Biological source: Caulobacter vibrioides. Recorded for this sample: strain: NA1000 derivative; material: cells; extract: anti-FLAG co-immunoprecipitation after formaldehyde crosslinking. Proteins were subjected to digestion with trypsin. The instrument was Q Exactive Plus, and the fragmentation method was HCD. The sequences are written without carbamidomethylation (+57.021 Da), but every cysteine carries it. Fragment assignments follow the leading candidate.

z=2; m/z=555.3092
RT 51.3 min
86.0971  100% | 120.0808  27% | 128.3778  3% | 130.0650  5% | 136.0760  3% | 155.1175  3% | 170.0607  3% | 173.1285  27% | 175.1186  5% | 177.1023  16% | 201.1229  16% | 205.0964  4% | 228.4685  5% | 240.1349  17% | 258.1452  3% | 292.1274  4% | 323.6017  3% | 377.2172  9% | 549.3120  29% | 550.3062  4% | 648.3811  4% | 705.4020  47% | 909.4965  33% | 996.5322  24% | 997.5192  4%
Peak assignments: 175.1186 is y_1 +R, 549.3120 is y_4 +FQV, 648.3811 is y_5 +V, 705.4020 is y_6 +G, 909.4965 is y_8 +GF, 996.5322 is y_9 +S, 201.1229 is b_2 +LS, 258.1452 is b_3 +G, 240.1349 is b_3-H2O, 173.1285 is a_2, 177.1023 is int(GF-CO), 205.0964 is int(GF), 292.1274 is int(SGF), 86.0971 is Imm-L/I, 120.0808 is Imm-F
Candidates:
- LSGFGVFQVR (firm)
Mods: none; Elemental formula: C52H80N14O13; Monoisotopic mass: 1108.6029 Da; Mass error: +0.8 ppm; Matched intensity: 90%; Cleavages seen: 7 of 9; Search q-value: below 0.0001